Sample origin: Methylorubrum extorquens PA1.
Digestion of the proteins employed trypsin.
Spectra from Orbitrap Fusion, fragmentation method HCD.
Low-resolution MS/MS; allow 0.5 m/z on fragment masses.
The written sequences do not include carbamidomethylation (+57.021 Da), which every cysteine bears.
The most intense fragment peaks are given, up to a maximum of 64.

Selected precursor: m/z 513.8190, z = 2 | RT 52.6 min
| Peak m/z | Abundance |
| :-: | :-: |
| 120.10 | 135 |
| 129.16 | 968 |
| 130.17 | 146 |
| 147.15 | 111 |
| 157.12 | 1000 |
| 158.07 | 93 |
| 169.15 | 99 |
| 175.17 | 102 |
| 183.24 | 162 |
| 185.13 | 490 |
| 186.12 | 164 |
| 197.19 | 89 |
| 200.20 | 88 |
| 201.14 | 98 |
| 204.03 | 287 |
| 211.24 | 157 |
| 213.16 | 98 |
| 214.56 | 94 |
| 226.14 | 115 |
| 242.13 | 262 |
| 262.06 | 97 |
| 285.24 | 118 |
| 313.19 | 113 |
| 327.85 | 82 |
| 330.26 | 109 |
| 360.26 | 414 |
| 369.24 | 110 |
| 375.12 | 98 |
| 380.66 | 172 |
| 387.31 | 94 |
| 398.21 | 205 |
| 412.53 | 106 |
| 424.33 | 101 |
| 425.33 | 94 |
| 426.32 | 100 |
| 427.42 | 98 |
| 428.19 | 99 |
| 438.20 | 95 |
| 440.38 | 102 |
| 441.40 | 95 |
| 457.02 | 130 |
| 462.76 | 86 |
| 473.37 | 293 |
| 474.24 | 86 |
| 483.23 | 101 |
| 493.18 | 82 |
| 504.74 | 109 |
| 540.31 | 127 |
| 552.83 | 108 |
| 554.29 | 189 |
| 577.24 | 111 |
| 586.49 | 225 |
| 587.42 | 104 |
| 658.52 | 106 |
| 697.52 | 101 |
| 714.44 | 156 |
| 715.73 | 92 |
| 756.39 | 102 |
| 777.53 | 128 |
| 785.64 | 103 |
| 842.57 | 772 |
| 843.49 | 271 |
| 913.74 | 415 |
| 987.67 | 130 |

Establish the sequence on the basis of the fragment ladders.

The precursor m/z of 513.8190 at charge 2+ translates to a neutral mass of 1025.623 Da.

The y ions, taken from the C-terminus, build up from water plus a proton (19.018):
y1 147.15: +128.13 = K/Q
y2 204.03: +56.88 = G
y? 360.26: +156.23 = a gap, perhaps R, or G + V
y? 473.37: +113.11 = L/I
y? 586.49: +113.12 = L/I
y? 714.44: +127.95 = K/Q
y? 785.64: +71.20 = A
y? 842.57: +56.93 = G
y? 913.74: +71.17 = A
From the final y ion to the full peptide (MH+): 112.89 = L/I

b series (read from the N-terminus; start 1.007, a proton):
b2 185.13: +184.12 = a gap, perhaps A + L/I, or P + S
b3 242.13: +57.00 = G
b4 313.19: +71.06 = A
b6 554.29: +241.10 = a gap, perhaps K/Q + L/I

Result: LAGA(K/Q)LL[156.23 Da]G(K/Q), incomplete where a mass is shown. L = Leu or Ile.

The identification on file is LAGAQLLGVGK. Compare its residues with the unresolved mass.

GV accounts for the 156.23 gap (calc. 156.090).
The whole peptide comes to 1025.623 Da, against 1025.623 measured.

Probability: 0.99
Peaks accounted for: y1 at 147.15 | y2 at 204.03 | y4 at 360.26 | y5 at 473.37 | y6 at 586.49 | y7 at 714.44 | y8 at 785.64 | y9 at 842.57 | y10 at 913.74 | b2 at 185.13 | b3 at 242.13 | b4 at 313.19 | b6 at 554.29 | y1-18 at 129.16 | a2 at 157.12 | a4 or y3-18 at 285.24 | prec-18^2 at 504.74 | y5 iso1 at 474.24 | y6 iso1 at 587.42 | y9 iso1 at 843.49